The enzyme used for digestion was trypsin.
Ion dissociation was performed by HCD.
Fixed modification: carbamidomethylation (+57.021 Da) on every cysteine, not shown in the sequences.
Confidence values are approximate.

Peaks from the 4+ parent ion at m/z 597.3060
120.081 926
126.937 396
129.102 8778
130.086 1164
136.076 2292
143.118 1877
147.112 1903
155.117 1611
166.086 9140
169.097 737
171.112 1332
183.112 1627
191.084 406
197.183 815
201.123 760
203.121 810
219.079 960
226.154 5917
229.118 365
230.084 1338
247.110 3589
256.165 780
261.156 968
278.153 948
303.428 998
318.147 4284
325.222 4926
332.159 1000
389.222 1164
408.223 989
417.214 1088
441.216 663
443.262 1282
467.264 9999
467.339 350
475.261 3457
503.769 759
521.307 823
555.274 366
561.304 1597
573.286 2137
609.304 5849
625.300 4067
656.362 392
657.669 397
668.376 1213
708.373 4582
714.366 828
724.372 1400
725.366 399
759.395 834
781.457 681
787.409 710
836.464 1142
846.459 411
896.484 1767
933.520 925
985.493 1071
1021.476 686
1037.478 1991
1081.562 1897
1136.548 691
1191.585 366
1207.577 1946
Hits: {"VM[Oxidation]AVYNSVKDITDPKVPAYMK via the M+1 peak": "85%", "another sequence or form": "15%"}
Mods: oxidation on M2 | Chemical formula: C107H173N25O32S2 | Bonds covered: 11 of 20 | Measured neutral mass: 2385.195 Da (M+1 peak) | Order taken from the database: V1-M2, Y5-N6, S7-D13, P17-A18
Assigned peaks: {"129.102": "y1-H2O", "130.086": "y1-NH3", "136.076": "immonium Y", "147.112": "y1", "183.112": "b2-CH4SO", "247.110": "b2", "278.153": "y2", "318.147": "b3", "325.222": "PKV internal", "332.159": "PAY internal", "389.222": "a4", "417.214": "b4", "441.216": "y3", "467.264": "y8 2+", "609.304": "y5", "708.373": "y6", "836.464": "y7", "846.459": "y15 2+", "933.520": "y8"}